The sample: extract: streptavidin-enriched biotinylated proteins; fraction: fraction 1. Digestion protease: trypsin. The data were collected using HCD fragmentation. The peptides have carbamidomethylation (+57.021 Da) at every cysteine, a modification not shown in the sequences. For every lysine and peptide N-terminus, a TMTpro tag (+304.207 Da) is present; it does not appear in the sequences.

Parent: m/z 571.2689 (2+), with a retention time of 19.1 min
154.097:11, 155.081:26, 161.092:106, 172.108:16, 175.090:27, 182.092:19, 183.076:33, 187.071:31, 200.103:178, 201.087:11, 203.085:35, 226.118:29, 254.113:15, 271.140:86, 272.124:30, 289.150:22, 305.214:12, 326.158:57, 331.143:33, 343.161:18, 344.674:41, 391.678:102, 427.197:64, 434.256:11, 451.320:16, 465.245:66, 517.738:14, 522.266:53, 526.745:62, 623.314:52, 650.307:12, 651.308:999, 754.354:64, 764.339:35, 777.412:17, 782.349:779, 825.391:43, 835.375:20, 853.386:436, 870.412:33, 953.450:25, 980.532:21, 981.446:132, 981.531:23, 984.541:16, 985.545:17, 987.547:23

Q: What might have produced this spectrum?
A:
1) CGEMAQAA, high

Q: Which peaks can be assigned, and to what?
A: y2 at 161.092, internal-AQ-CO at 172.108, internal-MA-CO at 175.090, internal-GE at 187.071, internal-AQ at 200.103, internal-MA at 203.085, y3-H2O at 271.140, y3-NH3 at 272.124, y3 at 289.150, intact tag at 305.214, internal-MAQ at 331.143, y4-NH3 at 343.161, b1 at 465.245, b2 at 522.266, a3 at 623.314, b3 at 651.308, a4 at 754.354, b4-H2O at 764.339, b4 at 782.349, a5 at 825.391, b5-H2O at 835.375, b5 at 853.386, a6 at 953.450, b6 at 981.446

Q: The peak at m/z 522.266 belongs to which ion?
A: At m/z 522.266: b2, corresponding to the first 2 residues (CG), charge 1+.

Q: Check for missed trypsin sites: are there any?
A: Missed sites: 0.

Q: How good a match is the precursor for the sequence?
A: From the calculated m/z, 571.2687, an error of +0.4 ppm follows.